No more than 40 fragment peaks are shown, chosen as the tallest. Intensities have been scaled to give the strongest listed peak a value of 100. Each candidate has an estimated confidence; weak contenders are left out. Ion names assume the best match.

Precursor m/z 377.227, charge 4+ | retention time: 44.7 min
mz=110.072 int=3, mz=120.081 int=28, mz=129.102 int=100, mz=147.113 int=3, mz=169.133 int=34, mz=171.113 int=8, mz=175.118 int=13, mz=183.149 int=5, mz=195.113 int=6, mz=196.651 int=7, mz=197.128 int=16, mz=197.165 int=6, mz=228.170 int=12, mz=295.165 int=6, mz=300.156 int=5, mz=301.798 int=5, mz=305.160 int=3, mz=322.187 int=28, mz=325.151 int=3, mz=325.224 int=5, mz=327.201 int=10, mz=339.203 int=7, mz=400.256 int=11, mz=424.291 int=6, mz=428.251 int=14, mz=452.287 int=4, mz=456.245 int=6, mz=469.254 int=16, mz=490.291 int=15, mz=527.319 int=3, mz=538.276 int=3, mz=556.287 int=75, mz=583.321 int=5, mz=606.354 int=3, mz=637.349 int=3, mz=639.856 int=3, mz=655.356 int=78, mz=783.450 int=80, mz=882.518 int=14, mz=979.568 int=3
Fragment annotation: 175.12 = y1 +R, 322.19 = y2 +F, 469.25 = y3 +F, 556.29 = y4 +S, 655.36 = y5 +V, 783.45 = y6 +K, 882.52 = y7 +V, 979.57 = y8 +P, 490.29 = y8(2+), 583.32 = y10(2+) +GE, 228.17 = b2 +VK, 527.32 = b5 +IGE, 305.16 = y2-17, 538.28 = y4-18, 637.35 = y5-18, 606.35 = b6-18, 169.13 = PV-28 internal, 171.11 = IG internal, 197.13 = PV internal, 300.16 = IGE internal, 325.22 = PVK internal, 424.29 = PVKV internal, 428.25 = KIGE internal, 120.08 = imm. F
ID: VKIGEPVKVSFFR
P(correct): 99%
Other possibilities: none in contention
Modified residues: none
Calculated monoisotopic mass: 1504.8766 Da
Share of listed intensity explained: 72%
Cleavages seen: 10 of 12
Protein match: Uncharacterized protein (SMACR_01267, A0A8S9A063)
Location: 642-654
Organism: Sordaria macrospora
Residues whose order the peaks leave open: V1-K2, G4-E5

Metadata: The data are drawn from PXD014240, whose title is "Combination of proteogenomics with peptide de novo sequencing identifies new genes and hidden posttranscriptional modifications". Material from Sordaria macrospora was analysed. The sample: strain: R19027 (wild type); genotype: wild type; genome: PRJNA391581; material: mycelium; time: 7 days; medium: BMM liquid medium; method: trypsin digestion, pH 8. Enzyme: trypsin.